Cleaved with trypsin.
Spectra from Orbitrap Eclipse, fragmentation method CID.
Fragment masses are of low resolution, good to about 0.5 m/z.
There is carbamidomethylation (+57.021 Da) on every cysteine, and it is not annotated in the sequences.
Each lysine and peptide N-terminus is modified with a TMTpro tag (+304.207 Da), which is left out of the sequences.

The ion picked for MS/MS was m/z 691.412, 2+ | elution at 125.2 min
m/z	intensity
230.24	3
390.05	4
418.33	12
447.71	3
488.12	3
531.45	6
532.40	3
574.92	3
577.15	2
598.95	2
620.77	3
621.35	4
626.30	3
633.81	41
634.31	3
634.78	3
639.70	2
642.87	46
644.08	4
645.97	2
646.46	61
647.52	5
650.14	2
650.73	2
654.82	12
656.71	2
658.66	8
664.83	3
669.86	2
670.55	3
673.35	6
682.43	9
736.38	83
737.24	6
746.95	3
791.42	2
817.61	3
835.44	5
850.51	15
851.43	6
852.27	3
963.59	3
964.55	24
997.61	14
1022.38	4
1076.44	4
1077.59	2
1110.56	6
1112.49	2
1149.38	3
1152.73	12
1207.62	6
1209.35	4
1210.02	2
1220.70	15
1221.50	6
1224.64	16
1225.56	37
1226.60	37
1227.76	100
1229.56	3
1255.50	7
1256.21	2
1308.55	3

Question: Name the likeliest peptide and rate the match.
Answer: LLDGFFIRP [99%]

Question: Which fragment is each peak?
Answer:
* 418.33 = b1
* 531.45 = b2
* 633.81 = b8++
* 646.46 = b3
* 647.52 = b3 isotope
* 682.43 = parent-H2O++
* 736.38 = y6
* 737.24 = y6 isotope
* 850.51 = b5
* 964.55 = y8
* 997.61 = b6
* 1110.56 = b7

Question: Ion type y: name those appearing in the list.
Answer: y6 and y8.

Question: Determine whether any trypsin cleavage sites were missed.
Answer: Zero missed sites.

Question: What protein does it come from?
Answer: E3 ubiquitin-protein ligase NEDD4 (Nedd4, P46935), residues 638 to 646; number of other genes with the same peptide: 1.